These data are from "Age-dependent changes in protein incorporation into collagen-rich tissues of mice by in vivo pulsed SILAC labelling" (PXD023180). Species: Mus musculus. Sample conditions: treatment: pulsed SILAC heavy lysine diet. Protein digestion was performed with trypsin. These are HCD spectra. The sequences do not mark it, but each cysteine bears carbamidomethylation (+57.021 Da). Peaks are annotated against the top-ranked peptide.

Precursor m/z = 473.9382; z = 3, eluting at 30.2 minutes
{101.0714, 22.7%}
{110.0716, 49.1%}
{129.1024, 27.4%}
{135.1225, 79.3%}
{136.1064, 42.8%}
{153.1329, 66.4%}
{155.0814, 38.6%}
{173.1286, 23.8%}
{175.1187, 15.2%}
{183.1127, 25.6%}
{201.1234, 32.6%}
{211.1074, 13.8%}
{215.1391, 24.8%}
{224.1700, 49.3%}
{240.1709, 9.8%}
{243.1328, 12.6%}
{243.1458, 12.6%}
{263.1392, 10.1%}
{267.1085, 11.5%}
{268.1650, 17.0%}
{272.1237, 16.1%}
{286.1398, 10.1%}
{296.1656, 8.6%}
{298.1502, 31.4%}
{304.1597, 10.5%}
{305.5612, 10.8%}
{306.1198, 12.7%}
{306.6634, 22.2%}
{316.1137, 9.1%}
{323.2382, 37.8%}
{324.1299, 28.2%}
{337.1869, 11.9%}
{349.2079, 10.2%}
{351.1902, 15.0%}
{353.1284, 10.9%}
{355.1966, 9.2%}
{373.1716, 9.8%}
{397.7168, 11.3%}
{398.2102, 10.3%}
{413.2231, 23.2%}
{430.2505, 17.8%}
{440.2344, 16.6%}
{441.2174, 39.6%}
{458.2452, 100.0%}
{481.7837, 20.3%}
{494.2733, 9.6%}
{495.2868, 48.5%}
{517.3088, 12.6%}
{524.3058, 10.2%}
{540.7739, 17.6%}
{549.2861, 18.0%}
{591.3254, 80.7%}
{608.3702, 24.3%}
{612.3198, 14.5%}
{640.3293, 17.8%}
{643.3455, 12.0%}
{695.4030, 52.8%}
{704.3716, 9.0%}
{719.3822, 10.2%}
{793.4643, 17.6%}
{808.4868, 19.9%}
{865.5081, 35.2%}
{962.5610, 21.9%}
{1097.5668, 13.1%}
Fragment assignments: 101.0714 -> a1+, 135.1225 -> y1-H2O+, 136.1064 -> y1-NH3+, 153.1329 -> y1+, 272.1237 -> internal-SPS, 355.1966 -> internal-PGSL, 430.2505 -> a4+, 440.2344 -> b4-H2O+, 441.2174 -> b4-NH3+, 458.2452 -> b4+, 481.7837 -> y10++, 608.3702 -> y6+, 612.3198 -> b6+, 808.4868 -> y8+, 865.5081 -> y9+, 962.5610 -> y10+
Match: QMVVPGSLASPSLK(+6.02)
Match confidence: 0.75
Other contenders: another sequence or form (0.25)
Measured neutral mass: 1418.793 Da